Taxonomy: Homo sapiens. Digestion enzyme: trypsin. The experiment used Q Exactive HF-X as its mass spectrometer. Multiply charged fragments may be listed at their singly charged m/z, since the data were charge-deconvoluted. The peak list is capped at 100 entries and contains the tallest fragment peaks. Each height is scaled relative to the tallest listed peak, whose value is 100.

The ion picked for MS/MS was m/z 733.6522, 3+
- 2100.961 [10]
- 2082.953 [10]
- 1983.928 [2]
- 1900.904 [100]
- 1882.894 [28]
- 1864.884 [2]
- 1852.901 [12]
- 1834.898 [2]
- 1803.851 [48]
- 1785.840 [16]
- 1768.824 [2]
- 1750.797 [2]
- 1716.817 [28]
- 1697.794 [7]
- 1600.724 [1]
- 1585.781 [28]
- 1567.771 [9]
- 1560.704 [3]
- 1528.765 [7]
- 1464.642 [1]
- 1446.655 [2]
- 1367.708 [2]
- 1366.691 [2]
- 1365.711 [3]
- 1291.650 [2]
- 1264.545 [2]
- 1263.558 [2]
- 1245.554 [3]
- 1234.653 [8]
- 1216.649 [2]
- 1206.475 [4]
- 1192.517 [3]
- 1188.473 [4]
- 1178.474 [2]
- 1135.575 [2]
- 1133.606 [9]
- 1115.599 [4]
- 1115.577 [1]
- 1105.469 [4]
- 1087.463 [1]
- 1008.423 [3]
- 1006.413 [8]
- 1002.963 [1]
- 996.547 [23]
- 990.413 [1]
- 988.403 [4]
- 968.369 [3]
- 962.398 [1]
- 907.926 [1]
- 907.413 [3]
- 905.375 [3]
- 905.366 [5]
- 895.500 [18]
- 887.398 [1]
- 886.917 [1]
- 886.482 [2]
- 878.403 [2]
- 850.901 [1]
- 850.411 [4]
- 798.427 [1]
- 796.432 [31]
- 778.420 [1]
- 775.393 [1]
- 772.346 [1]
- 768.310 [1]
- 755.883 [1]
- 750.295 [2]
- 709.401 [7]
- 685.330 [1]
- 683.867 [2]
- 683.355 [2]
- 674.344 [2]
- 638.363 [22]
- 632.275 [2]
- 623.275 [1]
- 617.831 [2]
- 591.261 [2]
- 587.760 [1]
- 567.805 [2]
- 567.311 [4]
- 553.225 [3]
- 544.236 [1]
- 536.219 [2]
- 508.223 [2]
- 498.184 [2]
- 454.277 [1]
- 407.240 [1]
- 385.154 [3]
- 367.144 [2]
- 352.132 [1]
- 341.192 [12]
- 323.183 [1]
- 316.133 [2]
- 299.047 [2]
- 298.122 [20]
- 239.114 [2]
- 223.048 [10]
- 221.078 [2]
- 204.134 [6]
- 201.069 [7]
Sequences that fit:
#1 S(ph)MPSMGYMTHTVSAPSLHGK, leaning
#2 SMPS(ph)MGYMTHTVSAPSLHGK, doubtful
Too few site-determining ions to place the modification firmly.
Observed mass: 2197.935 Da
Peaks accounted for (first sequence):
m/z 1900.904: y18
m/z 1803.851: y17
m/z 796.432: y8
m/z 1882.894: y18-H2O
m/z 1716.817: y16
m/z 1585.781: y15
m/z 996.547: y10
m/z 638.363: y6
m/z 298.122: b3-H3PO4
m/z 895.500: y9
m/z 1785.840: y17-H2O
m/z 341.192: y3
m/z 1133.606: y11
m/z 1567.771: y15-H2O
m/z 1234.653: y12
m/z 709.401: y7
m/z 1528.765: y14
m/z 201.069: b2-H3PO4
m/z 204.134: y2
m/z 1206.475: b11-H3PO4
m/z 1115.599: y11-H2O
m/z 567.311: y11++
m/z 385.154: b4-H3PO4
m/z 968.369: b9-H3PO4
m/z 1216.649: y12-H2O
m/z 683.355: y13++
m/z 316.133: int. MPS
m/z 617.831: y12++
m/z 239.114: int. TH
m/z 299.047: b2
m/z 536.219: int. PSMGY
m/z 674.344: y13-H2O++
m/z 778.420: y8-H2O
m/z 352.132: int. MGY
m/z 454.277: y4
m/z 323.183: y3-H2O
m/z 755.883: y14-H2O++